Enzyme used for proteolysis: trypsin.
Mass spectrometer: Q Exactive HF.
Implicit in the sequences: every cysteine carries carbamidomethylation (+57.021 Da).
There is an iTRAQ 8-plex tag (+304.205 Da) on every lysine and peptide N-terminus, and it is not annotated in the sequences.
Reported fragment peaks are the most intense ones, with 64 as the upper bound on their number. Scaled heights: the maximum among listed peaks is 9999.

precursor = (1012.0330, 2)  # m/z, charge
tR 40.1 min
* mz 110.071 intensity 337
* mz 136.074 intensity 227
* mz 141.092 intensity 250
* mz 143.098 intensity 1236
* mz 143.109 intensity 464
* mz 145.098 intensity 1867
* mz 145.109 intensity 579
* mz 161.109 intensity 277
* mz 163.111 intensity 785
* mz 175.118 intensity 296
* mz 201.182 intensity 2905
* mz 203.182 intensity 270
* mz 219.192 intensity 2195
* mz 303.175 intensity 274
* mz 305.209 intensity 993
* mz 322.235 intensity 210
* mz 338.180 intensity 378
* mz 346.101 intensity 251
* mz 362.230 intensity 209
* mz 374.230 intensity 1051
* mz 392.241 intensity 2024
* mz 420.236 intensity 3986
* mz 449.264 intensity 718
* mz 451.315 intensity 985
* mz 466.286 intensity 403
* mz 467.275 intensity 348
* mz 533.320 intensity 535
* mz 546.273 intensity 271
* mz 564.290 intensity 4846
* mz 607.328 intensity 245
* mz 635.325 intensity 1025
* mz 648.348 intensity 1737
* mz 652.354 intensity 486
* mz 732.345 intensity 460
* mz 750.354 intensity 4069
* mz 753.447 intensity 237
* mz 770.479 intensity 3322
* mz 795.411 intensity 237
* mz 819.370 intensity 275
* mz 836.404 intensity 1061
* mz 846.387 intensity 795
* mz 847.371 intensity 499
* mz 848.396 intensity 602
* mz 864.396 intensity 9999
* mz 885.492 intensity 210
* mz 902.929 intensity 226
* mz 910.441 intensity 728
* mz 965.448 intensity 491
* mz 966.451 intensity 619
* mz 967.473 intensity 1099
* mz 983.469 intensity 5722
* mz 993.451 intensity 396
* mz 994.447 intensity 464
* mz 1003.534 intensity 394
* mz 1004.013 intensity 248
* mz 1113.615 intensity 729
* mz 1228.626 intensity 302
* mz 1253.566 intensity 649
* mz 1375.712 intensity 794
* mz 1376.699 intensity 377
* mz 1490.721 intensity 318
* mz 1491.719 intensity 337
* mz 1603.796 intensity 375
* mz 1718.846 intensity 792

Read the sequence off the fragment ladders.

The precursor ion (m/z 1012.0330, charge 2+) has a neutral mass of 2022.051 Da.

Series: y; read from: C-terminus; start: water plus a proton (19.018):
y1 451.315: +432.297 = K(+304.21)
y3 770.479: +319.164 = maybe R + Y; order not shown
y4 885.492: +115.013 = D
y6 1113.615: +228.123 = maybe D + L/I, or E + V; order not shown
y7 1228.626: +115.011 = D
y8 1375.712: +147.086 = F
y9 1490.721: +115.009 = D
y10 1603.796: +113.075 = L/I
End of the y ladder to MH+: 419.26 = D with the terminal +304.21

b ladder, starting at 1.007 for a proton, read from the N-terminus:
b1 420.236: +419.229 = D with the terminal +304.21
b2 533.320: +113.084 = L/I
b3 648.348: +115.028 = D
b4 795.411: +147.063 = F
b5 910.441: +115.030 = D
b? 1253.566: +343.125 = a gap that this step does not resolve
Final b -> MH+ less water: 751.48 = a gap that this step does not resolve

Result: DLDFD[gap 228.123]D[gap 319.164]K, incomplete where a mass is shown. I and L are not distinguished.

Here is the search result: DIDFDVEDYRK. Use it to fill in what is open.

VE accounts for the 228.123 gap (calc. 228.111).
YR accounts for the 319.164 gap (calc. 319.164).
Calculated mass 2022.052 Da; observed 2022.051 Da.

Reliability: firm, 99%
Ions assigned: {"451.315": "y1", "770.479": "y3", "885.492": "y4", "1113.615": "y6", "1228.626": "y7", "1375.712": "y8", "1490.721": "y9", "1603.796": "y10", "420.236": "b1", "533.320": "b2", "648.348": "b3", "795.411": "b4", "910.441": "b5", "1253.566": "b8", "753.447": "y3-NH3", "392.241": "a1", "136.074": "Y immonium", "305.209": "intact tag", "1491.719": "y9 M+1"}